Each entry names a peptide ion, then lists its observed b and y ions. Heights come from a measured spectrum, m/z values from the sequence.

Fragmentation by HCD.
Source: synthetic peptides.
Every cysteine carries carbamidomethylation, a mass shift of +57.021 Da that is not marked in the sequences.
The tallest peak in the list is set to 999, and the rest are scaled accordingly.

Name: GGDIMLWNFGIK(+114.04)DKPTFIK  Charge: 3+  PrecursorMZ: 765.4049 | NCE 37
115.050	180	b2+
147.113	310	y1+
230.077	999	b3+
260.197	200	y2+
343.161	390	b4+
407.265	140	y3+
474.202	230	b5+
508.313	50	y4+
545.816	110	y8++
602.358	90	y9++
605.366	609	y5+
630.869	40	y10++
704.403	230	y11++
733.461	430	y6+
761.425	150	y12++
848.488	250	y7+
854.464	170	y13++
911.007	60	y14++
1090.625	310	y8+
1203.710	90	y9+
1260.731	390	y10+
1407.799	120	y11+
1521.842	110	y12+

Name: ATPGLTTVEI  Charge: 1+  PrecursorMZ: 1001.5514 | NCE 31
173.092	40	b2+
261.145	60	y2+
327.166	130	b4+
360.213	70	y3+
440.250	220	b5+
562.308	100	y5+
642.346	150	b7+
741.414	110	b8+
829.467	999	y8+
870.457	60	b9+

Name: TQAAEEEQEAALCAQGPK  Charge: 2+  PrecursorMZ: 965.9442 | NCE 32
230.114	999	b2+
244.166	100	y2+
301.151	789	b3+
301.187	340	y3+
372.188	290	b4+
429.246	200	y4+
500.283	310	y5+
501.230	180	b5+
630.273	110	b6+
660.313	699	y6+
759.316	90	b7+
773.397	589	y7+
844.435	719	y8+
887.374	60	b8+
915.472	849	y9+
1016.417	70	b9+
1044.514	649	y10+
1087.454	50	b10+
1158.491	50	b11+
1172.573	519	y11+
1301.615	490	y12+
1430.658	460	y13+
1559.701	290	y14+
1630.738	190	y15+
1701.775	160	y16+

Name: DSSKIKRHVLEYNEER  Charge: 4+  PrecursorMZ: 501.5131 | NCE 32
175.119	410	y1+
203.066	110	b2+
274.127	40	y4++
304.162	509	y2+
351.205	40	b9+++
355.659	40	y5++
388.900	180	b10+++
418.193	40	b4+
431.914	260	b11+++
433.204	589	y3+
476.770	50	b8++
486.268	40	b12+++
524.283	80	b13+++
526.304	190	b9++
547.247	709	y4+
582.846	380	b10++
600.995	70	y14+++
647.367	999	b11++
710.310	280	y5+
728.899	290	b12++
785.920	100	b13++
793.426	40	y12++
839.353	160	y6+

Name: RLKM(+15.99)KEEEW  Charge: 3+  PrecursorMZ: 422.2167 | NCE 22
205.097	260	y1+
337.213	20	b5++
398.287	30	b3+
401.734	20	b6++
466.255	110	b7++
530.776	999	b8++

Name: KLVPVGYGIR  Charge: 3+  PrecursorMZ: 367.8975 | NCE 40
175.119	999	y1+
242.186	80	b2+
288.203	160	y2+
341.255	759	b3+
345.224	659	y3+
438.307	230	b4+
508.288	150	y4+
565.309	679	y5+
594.397	40	b6+
664.378	40	y6+

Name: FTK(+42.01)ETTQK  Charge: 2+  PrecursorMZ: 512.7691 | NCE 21
147.113	140	y1+
249.123	559	b2+
275.171	50	y2+
376.219	110	y3+
388.711	380	y6++
419.229	140	b3+
439.235	519	y7++
477.267	210	y4+
548.271	100	b4+
606.309	430	y5+
649.319	50	b5+
750.367	20	b6+
776.415	999	y6+
877.463	240	y7+

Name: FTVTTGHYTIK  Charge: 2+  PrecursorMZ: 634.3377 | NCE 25
147.113	170	y1+
249.123	450	b2+
260.197	60	y2+
331.187	20	y5++
348.192	20	b3+
361.245	80	y3+
449.239	130	b4+
460.745	140	y8++
510.280	669	y9++
524.308	120	y4+
560.803	370	y10++
661.367	80	y5+
718.388	380	y6+
744.367	30	b7+
819.436	450	y7+
907.431	60	b8+
920.484	999	y8+
1008.479	90	b9+
1019.552	639	y9+
1120.600	70	y10+
1121.563	180	b10+

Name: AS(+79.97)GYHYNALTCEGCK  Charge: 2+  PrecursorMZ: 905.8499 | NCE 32
147.113	270	y1+
307.143	360	y2+
364.165	619	y3+
493.208	260	y4+
653.238	450	y5+
676.790	859	y11++
754.286	739	y6+
758.321	140	y12++
786.832	100	y13++
867.370	490	y7+
938.407	519	y8+
1052.450	939	y9+
1215.513	999	y10+
1352.572	130	y11+

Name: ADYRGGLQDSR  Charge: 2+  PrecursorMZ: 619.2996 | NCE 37
175.119	100	y1+
187.071	20	b2+
262.151	999	y2+
377.178	20	y3+
444.736	10	y8++
505.237	30	y4+
506.236	30	b4+
526.268	839	y9++
618.321	10	y5+
620.279	10	b6+
675.342	70	y6+
732.363	210	y7+
733.363	80	b7+
861.421	20	b8+
976.448	190	b9+

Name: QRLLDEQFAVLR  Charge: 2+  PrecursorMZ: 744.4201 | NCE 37
175.119	999	y1+
285.167	170	b2+
288.203	160	y2+
387.271	60	y3+
442.235	70	b7++
458.309	120	y4+
511.335	50	b4+
515.769	170	b8++
551.288	70	b9++
605.377	140	y5+
626.362	789	b5+
680.391	70	y11++
733.436	220	y6+
755.405	160	b6+
862.478	859	y7+
883.463	260	b7+
977.505	380	y8+
1030.532	70	b8+
1090.589	310	y9+
1101.569	230	b9+
1200.637	200	b10+
1203.673	410	y10+
1313.721	60	b11+

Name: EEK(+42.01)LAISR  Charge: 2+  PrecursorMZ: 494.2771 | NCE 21
175.119	60	y1+
259.092	60	b2+
262.151	649	y2+
365.235	220	y6++
375.235	440	y3+
429.198	110	b3+
429.756	30	y7++
446.272	999	y4+
542.282	30	b4+
559.356	589	y5+
613.319	30	b5+
729.462	160	y6+